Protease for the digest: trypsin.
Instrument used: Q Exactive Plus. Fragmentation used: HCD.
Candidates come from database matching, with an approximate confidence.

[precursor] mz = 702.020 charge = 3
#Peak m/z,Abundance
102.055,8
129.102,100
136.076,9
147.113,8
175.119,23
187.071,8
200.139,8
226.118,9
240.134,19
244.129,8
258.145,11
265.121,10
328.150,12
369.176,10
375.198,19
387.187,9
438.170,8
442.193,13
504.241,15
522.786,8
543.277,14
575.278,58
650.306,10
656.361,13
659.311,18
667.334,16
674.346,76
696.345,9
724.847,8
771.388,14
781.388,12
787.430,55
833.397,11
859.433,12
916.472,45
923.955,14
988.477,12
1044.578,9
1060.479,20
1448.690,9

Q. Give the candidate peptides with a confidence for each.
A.
- KEEGVIDSSDKEIVAEAER 99%

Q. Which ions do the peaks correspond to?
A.
  102.06 imm(E)
  175.12 y1
  187.07 internal-EG
  240.13 b2-18
  244.13 internal-DK
  258.15 b2
  369.18 b3-18
  375.20 y3
  387.19 b3
  504.24 y4
  522.79 y9^2+
  543.28 b5
  575.28 y5
  650.31 b12-18^2+
  656.36 b6
  659.31 b12^2+
  667.33 y12^2+
  674.35 y6
  696.35 prec-17^3+
  724.85 y13^2+
  771.39 b7
  781.39 y14^2+
  787.43 y7
  859.43 y16^2+
  916.47 y8
  923.96 y17^2+
  988.48 y18^2+
  1060.48 b10
  1448.69 y13